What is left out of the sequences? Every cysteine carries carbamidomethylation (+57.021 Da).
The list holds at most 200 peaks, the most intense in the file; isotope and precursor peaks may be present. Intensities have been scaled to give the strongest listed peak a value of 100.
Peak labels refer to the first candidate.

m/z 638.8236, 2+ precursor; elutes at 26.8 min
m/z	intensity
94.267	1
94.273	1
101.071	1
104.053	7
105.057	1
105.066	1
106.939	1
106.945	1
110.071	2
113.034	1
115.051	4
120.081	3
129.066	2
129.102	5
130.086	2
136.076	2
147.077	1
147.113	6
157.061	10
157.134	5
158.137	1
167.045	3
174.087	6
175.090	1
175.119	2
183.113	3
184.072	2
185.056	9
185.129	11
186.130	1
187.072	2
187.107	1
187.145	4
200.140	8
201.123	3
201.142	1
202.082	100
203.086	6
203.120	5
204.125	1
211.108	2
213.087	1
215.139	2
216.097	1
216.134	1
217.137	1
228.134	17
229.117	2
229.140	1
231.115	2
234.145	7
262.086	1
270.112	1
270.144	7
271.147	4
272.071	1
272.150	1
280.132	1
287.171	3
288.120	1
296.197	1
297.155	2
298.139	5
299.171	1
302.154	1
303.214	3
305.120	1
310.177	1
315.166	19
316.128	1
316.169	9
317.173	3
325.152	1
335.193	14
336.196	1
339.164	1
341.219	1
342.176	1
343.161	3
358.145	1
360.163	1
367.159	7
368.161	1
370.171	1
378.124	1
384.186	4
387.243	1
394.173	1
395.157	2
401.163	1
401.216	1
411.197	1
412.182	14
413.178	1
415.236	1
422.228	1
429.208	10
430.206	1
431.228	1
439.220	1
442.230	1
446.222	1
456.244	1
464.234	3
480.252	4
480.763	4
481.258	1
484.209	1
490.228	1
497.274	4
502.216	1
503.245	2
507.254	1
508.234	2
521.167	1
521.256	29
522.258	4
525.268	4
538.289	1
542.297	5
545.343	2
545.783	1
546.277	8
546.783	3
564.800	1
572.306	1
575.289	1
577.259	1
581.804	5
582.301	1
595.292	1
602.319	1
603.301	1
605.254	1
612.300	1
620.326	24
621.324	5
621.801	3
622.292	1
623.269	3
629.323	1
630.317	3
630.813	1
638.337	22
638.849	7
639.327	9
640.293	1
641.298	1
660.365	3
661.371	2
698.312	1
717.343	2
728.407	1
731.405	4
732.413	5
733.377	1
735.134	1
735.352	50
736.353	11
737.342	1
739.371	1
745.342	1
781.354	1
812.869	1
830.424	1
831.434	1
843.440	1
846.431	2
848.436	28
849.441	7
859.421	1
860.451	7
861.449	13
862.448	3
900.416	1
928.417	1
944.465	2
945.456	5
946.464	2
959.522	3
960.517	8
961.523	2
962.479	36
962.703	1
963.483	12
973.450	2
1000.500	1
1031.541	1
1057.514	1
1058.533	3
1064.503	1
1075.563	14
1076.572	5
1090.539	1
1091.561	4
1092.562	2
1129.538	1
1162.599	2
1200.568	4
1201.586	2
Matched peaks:
y(1)-H2O: 129.102
y(1)-NH3: 130.086
y(1): 147.113
a(2): 174.087
a(2) 13C: 175.090
b(2)-H2O: 184.072
b(2)-NH3: 185.056
internal GE: 187.072
internal NL-CO: 200.140
internal ID-CO: 201.123
internal NL-CO 13C: 201.142
b(2): 202.082
b(2) 13C: 203.086
y(2)-H2O: 216.134
internal NL: 228.134
internal ID: 229.117
internal NL 13C: 229.140
y(2): 234.145
a(3): 287.171
internal GET: 288.120
b(3)-H2O: 297.155
b(3)-NH3: 298.139
y(6)-NH3²⁺: 302.154
b(3): 315.166
b(3) 13C: 316.169
b(3) 13C2: 317.173
y(3): 335.193
y(3) 13C: 336.196
internal LNI: 341.219
internal NLN: 342.176
internal NID: 343.161
a(4): 401.216
b(4)-H2O: 411.197
b(4)-NH3: 412.182
b(4): 429.208
internal NIDV: 442.230
y(4)-H2O: 446.222
internal LNID: 456.244
y(4): 464.234
y(5)-H2O: 503.245
y(5): 521.256
y(5) 13C: 522.258
b(5)-NH3: 525.268
y(10)²⁺: 538.289
b(5): 542.297
y(6)-H2O: 602.319
y(6)-NH3: 603.301
y(6): 620.326
y(6) 13C: 621.324
y(7)-H2O: 717.343
y(7): 735.352
y(7) 13C: 736.353
y(8)-H2O: 830.424
y(8)-H2O 13C: 831.434
y(8): 848.436
y(8) 13C: 849.441
y(9)-H2O: 944.465
y(9)-NH3: 945.456
y(9)-NH3 13C: 946.464
y(9): 962.479
y(9) 13C: 963.483
y(10)-NH3: 1058.533
y(10): 1075.563
y(10) 13C: 1076.572
Peptide: SNLNIDVGETSK
Est. probability: 99%
Other candidates: none
Modified residues: none
Chemical formula: C52H89N15O22
Precursor error: +1.6 ppm
Share of listed intensity explained: 63%
Protein: NADH dehydrogenase [ubiquinone] flavoprotein 2, mitochondrial (PSYICH_LOCUS7637, A0A9P0CSK2)
Location: 148-159
Taxon: Psylliodes chrysocephalus
Stretches of unproven order: S1-N2

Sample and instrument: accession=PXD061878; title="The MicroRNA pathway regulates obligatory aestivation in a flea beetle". Biological source: Psylliodes chrysocephalus. Recorded for this sample: material: whole body, adult females (pool of 4). The protein sample was treated with trypsin for digestion. Setup: Q Exactive, HCD.